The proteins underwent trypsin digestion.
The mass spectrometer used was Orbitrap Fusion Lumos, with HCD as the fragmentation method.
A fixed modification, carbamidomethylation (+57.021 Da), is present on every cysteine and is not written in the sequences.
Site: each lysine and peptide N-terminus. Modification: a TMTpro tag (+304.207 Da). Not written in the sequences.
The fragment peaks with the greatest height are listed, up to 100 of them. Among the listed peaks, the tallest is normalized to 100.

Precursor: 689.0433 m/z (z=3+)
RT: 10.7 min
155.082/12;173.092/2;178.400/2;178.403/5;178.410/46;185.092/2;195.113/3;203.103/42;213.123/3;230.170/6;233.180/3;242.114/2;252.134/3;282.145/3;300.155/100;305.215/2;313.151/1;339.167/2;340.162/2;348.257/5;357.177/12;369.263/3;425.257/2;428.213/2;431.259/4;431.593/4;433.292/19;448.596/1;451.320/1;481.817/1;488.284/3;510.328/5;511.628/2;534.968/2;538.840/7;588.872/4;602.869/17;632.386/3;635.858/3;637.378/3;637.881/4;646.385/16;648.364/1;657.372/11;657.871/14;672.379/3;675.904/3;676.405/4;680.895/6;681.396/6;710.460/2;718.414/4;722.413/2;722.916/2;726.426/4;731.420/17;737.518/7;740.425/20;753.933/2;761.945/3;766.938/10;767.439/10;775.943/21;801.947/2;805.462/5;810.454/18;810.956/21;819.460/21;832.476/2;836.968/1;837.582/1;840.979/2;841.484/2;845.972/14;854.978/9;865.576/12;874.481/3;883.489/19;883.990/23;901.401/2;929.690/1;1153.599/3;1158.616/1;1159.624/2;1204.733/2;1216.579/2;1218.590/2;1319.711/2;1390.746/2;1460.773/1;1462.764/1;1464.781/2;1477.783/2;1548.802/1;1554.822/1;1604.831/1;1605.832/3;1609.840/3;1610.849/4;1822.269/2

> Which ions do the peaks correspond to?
{"203.103": "y2 +PS", "300.155": "y3 +P", "357.177": "y4 +G", "428.213": "y5 +A", "737.518": "b1 +K", "369.263": "b1²⁺", "865.576": "b2 +Q", "433.292": "b2²⁺", "481.817": "b3²⁺ +P", "510.328": "b4²⁺ +G", "538.840": "b5²⁺ +G", "1204.733": "b6 +Q", "602.869": "b6²⁺", "646.385": "b7²⁺ +S", "740.425": "b9²⁺ +ST", "775.943": "b10²⁺ +A", "819.460": "b11²⁺ +S", "854.978": "b12²⁺ +A", "883.489": "b13²⁺ +G", "185.092": "y2-H2O", "282.145": "y3-H2O", "339.167": "y4-H2O", "637.378": "b7-H2O²⁺", "680.895": "b8-H2O²⁺", "731.420": "b9-H2O²⁺", "766.938": "b10-H2O²⁺", "810.454": "b11-H2O²⁺", "845.972": "b12-H2O²⁺", "874.481": "b13-H2O²⁺", "837.582": "a2", "155.082": "int PG", "173.092": "int TA", "195.113": "int PP", "252.134": "int GPP", "313.151": "int SAGP", "340.162": "int QPGG", "305.215": "cleaved tag", "637.881": "b7-H2O²⁺+i", "681.396": "b8-H2O²⁺+i", "767.439": "b10-H2O²⁺+i", "810.956": "b11-H2O²⁺+i", "883.990": "b13²⁺+i"}

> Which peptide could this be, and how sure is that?
KQPGGQSSTASAGPPS (very strong, 99%)